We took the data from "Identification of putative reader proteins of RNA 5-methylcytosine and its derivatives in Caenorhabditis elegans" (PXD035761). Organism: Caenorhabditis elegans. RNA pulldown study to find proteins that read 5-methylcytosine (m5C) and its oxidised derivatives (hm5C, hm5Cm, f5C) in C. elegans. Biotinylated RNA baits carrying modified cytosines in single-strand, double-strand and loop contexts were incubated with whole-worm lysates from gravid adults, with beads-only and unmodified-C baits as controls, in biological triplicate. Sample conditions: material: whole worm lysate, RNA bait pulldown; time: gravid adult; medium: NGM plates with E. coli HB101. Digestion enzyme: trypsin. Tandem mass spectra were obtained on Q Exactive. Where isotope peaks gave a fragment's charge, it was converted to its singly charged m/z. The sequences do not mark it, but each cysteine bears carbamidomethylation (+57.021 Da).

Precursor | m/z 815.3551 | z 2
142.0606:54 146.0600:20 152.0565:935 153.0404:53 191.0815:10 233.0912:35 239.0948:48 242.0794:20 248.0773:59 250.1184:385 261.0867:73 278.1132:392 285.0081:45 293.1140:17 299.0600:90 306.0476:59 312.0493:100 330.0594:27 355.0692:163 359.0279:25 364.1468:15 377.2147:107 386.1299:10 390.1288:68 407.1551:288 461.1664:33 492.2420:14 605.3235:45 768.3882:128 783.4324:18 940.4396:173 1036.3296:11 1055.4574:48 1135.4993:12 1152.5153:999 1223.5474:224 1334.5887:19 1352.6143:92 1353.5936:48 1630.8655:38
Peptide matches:
- NYEAPDGDYIDTTR, probability 99%
Modified residues: none; Chemical formula: C69H100N18O28; Explained intensity: 63%; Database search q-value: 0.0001; Source protein: Large ribosomal subunit protein mL40 (mrpl-40, Q9TZ90); Organism: Caenorhabditis elegans; Precursor neutral mass: 1628.696 Da
Assigned peaks:
y10	1152.52
b2	278.11
a2	250.12
b3	407.16
y11	1223.55
y8	940.44
y6	768.39
y3	377.21
y12	1352.61
b2-NH3	261.09
b3-NH3	390.13
y9	1055.46
y5	605.32
b4-NH3	461.17
y12-H2O	1334.59
internal-YE	293.11
internal-YEA	364.15
y4	492.24
y10-NH3	1135.50